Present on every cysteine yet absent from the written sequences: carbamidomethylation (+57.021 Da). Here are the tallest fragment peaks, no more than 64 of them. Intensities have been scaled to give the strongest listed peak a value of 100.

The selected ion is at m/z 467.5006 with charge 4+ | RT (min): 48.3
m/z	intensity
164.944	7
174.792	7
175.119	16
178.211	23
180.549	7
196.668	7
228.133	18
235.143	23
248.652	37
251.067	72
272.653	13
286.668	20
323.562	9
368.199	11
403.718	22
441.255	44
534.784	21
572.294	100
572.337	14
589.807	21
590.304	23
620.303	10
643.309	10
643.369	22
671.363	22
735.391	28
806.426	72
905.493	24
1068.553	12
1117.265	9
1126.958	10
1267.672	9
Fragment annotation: 175.119 y1, 228.133 internal-VQ, 286.668 y4^2, 368.199 y5^2, 403.718 y6^2, 441.255 b4, 534.784 y8^2, 572.294 b5, 590.304 y9-17^2, 643.369 a6, 671.363 b6, 735.391 y5, 806.426 y6, 905.493 y7, 1068.553 y8
Peptide call: VRNAMVQYVAYHLFR (0.99)
Mods: none | Elemental formula: C86H131N25O20S | Calculated mass: 1865.9723 Da | Error: +0.5 ppm | Share of listed intensity explained: 61% | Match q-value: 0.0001 | From protein: Flavin-binding monooxygenase (MSMEI_1992, I7FI54) | Location: 246-260 | Residues the ladder does not order: V1-A4, H12-F14

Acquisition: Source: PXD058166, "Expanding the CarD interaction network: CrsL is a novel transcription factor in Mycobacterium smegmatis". The origin of the sample is Mycolicibacterium smegmatis. Recorded for this sample: material: cells; genotype: ApeB-FLAG; treatment: anhydrotetracycline induction; dose: 10 ng/mL anhydrotetracycline; time: stationary phase (24 h); medium: Middlebrook 7H9 with 0.2% glycerol and 0.05% Tween 80; extract: anti-FLAG immunoprecipitation eluate. Digestion was done with trypsin. MS2 spectra: HCD, acquired on Orbitrap Fusion Lumos.